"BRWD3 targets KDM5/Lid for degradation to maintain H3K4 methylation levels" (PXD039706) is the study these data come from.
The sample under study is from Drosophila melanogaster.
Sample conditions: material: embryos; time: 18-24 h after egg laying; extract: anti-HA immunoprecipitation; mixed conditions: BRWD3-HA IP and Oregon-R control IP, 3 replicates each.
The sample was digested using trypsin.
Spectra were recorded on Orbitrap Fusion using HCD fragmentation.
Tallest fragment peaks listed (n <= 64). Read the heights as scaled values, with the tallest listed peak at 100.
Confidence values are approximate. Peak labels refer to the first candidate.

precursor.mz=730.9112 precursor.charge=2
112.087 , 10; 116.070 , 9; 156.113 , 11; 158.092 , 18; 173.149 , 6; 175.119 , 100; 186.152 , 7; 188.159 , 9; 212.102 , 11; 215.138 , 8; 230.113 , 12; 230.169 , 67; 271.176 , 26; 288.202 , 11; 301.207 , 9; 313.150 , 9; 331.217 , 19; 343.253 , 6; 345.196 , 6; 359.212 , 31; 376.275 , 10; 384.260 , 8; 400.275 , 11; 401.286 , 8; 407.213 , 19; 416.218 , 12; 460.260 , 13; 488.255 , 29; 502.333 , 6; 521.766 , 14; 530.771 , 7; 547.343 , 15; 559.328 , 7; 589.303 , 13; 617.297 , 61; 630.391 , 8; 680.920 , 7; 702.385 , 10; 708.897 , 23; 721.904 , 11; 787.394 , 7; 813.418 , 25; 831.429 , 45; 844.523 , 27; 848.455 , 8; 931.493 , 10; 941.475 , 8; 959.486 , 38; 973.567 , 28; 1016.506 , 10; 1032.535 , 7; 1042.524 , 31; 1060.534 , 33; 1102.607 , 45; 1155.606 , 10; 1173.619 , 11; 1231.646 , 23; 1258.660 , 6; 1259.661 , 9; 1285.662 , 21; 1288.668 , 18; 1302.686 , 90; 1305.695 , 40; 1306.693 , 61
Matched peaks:
y1 +R 175.119
y2 +L 288.202
y3 +L 401.286
y4 +T 502.333
y5 +Q 630.391
y7 +LT 844.523
y8 +E 973.567
y9 +E 1102.607
b1 +[TMT6plex]-E 359.212
b2 +E 488.255
b3 +E 617.297
b5 +LT 831.429
b6 +Q 959.486
b7 +T 1060.534
b8 +L 1173.619
y1-17 158.092
y2-17 271.176
y3-17 384.260
b5-18 813.418
b6-18 941.475
b7-18 1042.524
b8-18 1155.606
a1 331.217
a2 460.260
a3 589.303
a6 931.493
a7 1032.535
precursor-18(2+) 721.904
internal-TQ-18 212.102
internal-LT 215.138
internal-TQ 230.113
immonium R-17 112.087
whole tag 230.169
Potential peptides: {"[TMT6plex]-EEELTQTLLR": 0.99}
Calculated mass: 1459.8085 Da | Bonds covered: 8 of 9 | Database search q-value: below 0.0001 | Residues the ladder does not order: L4-T5